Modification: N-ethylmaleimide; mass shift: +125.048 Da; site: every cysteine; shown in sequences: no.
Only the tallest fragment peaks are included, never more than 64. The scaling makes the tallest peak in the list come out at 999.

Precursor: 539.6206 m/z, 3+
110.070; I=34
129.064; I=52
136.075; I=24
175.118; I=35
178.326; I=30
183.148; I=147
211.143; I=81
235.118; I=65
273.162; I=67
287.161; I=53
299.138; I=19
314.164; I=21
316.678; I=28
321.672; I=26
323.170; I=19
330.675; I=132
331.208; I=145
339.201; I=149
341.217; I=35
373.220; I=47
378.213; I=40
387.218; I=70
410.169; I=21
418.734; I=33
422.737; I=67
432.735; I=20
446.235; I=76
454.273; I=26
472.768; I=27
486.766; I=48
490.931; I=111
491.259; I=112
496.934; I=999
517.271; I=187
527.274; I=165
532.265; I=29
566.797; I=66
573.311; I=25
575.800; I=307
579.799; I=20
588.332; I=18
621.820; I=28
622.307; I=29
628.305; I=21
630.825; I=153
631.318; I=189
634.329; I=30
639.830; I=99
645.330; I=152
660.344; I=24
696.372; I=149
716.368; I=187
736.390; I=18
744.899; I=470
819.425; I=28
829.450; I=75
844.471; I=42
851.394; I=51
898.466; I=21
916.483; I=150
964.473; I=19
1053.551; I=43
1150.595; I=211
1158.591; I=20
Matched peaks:
ion	m/z
y1	175.12
y3	331.21
y4	446.24
y5	517.27
y6	645.33
y6^2	323.17
y7	716.37
y8	829.45
y9	916.48
y10	1053.55
y10^2	527.27
y11	1150.60
y11^2	575.80
y12^2	639.83
y13^2	696.37
y14^2	744.90
y14^3	496.93
b2	129.06
b4	339.20
b10^2	486.77
y6-17	628.31
y6-18^2	314.16
y9-18	898.47
y11-18^2	566.80
y12-18^2	630.83
y12-17^2	631.32
y14-17^2	736.39
PL-28 internal	183.15
PL internal	211.14
PH internal	235.12
PLQPH internal	573.31
PHSLAQ internal	634.33
PLQPHS internal	660.34
Imm-H	110.07
Assignment: GAPLQPHSLAQADGVR, 99%
Chemical formula: C69H113N23O22
Calculated monoisotopic mass: 1615.8431 Da
Source protein: Enhancer of mRNA-decapping protein 3 (FGENESH: predicted gene_6.145, A0A0K3CFM4)
Neutral mass: 1615.840 Da

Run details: Species in the dataset: Yarrowia lipolytica and Rhodotorula toruloides. Sample details: strain: IFO0880; material: cells; method: label-free data-dependent acquisition, Orbitrap Fusion Lumos. Proteins were proteolysed with trypsin. The fragments were produced by HCD.